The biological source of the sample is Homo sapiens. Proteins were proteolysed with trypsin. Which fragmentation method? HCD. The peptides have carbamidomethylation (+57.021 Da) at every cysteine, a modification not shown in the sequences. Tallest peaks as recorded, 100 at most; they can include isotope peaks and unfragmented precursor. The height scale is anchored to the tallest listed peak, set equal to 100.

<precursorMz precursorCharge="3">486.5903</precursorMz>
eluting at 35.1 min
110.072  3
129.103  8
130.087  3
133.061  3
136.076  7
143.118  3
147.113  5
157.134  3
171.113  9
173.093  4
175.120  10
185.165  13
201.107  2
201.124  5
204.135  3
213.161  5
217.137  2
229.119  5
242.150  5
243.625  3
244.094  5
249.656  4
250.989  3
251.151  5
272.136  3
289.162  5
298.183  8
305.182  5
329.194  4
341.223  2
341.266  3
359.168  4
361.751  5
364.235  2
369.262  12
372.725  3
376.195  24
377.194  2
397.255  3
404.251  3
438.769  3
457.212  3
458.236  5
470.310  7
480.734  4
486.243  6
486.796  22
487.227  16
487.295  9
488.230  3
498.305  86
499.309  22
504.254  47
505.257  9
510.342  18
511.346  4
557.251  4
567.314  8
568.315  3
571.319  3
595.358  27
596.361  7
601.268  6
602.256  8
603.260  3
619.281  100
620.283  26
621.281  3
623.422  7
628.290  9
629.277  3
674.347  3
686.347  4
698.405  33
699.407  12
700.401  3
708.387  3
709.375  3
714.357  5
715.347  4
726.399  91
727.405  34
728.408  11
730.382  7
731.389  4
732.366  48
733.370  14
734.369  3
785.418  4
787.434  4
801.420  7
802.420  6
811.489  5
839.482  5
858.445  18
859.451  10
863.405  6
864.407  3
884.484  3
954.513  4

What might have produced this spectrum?
- RIVQ[Deamidated]PMIDQSNR | firm

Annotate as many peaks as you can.
175.120 → y1 +R
289.162 → y2 +N
376.195 → y3 +S
504.254 → y4 +Q
619.281 → y5 +D
732.366 → y6 +I
863.405 → y7 +M
480.734 → y8²⁺ +P
369.262 → b3 +RIV
498.305 → b4 +Q[Deamidated]
249.656 → b4²⁺
595.358 → b5 +P
298.183 → b5²⁺
726.399 → b6 +M
839.482 → b7 +I
954.513 → b8 +D
272.136 → y2-NH3
359.168 → y3-NH3
486.243 → y4-H2O
243.625 → y4-H2O²⁺
601.268 → y5-H2O
602.256 → y5-NH3
714.357 → y6-H2O
708.387 → b6-H2O
709.375 → b6-NH3
341.266 → a3
470.310 → a4
698.405 → a6
811.489 → a7
185.165 → internal IV-CO
201.124 → internal VQ[Deamidated]-CO
213.161 → internal IV
229.119 → internal VQ[Deamidated]
244.094 → internal DQ
457.212 → internal VQ[Deamidated]PM
377.194 → y3 iso1
499.309 → b4 iso1
505.257 → y4 iso1
596.361 → b5 iso1
603.260 → y5-NH3 iso1
620.283 → y5 iso1
621.281 → y5 iso2
699.407 → a6 iso1
727.405 → b6 iso1
728.408 → b6 iso2
733.370 → y6 iso1
734.369 → y6 iso2
864.407 → y7 iso1

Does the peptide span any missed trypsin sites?
1, located after R1.

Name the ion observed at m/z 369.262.
The ion observed at m/z 369.262 is b3. It represents the first 3 residues (RIV), charge 1+.

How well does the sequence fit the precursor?
The expected m/z is 486.5892, making the error +2.3 ppm.